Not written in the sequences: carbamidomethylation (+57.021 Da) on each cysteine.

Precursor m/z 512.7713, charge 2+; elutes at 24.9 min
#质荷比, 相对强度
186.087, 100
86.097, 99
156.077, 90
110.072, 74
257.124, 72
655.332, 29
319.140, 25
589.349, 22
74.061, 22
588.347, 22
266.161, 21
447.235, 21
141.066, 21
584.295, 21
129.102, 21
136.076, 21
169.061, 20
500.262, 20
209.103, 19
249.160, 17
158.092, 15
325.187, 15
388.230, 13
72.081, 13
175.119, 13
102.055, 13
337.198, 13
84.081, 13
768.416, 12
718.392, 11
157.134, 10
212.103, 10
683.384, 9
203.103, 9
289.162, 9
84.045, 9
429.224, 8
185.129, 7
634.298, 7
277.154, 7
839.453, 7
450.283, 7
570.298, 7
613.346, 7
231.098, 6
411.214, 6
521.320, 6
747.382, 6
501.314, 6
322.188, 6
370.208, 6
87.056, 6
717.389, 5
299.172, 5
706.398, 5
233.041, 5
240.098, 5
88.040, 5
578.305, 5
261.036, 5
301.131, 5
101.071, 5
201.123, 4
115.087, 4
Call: ANALAHKYH (very high)
Modifications: none
Mass error: +3.0 ppm
Precursor neutral mass: 1023.528 Da
Specificity: one end was not made by the enzyme
Matched peaks: {"y1+": 156.08, "y2+": 319.14, "y3+": 447.24, "y4+": 584.30, "y5+": 655.33, "y6+": 768.42, "y7+": 839.45, "b2+": 186.09, "b3+": 257.12, "b4+": 370.21, "b6+": 578.31, "b7+": 706.40, "y2-H2O+": 301.13, "y3-H2O+": 429.22, "b2-NH3+": 169.06, "b3-NH3+": 240.10, "a2+": 158.09, "int AL-CO": 157.13, "int AL": 185.13, "int AH": 209.10, "int HK": 266.16, "int NAL": 299.17, "int LAH": 322.19, "int AHK": 337.20, "int LAHK": 450.28, "int AHKY": 500.26, "immonium K-NH3": 84.08, "immonium L/I": 86.10, "immonium N": 87.06, "immonium H": 110.07, "immonium Y": 136.08}

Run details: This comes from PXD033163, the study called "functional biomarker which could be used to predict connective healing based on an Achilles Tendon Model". Species: Homo sapiens. Recorded for this sample: material: Achilles tendon biopsy; clinical group: acute Achilles tendon rupture; method: C18 nanoLC, Q Exactive HF, data-dependent HCD. The peptides come from proteins digested with trypsin. Precursors were fragmented using HCD.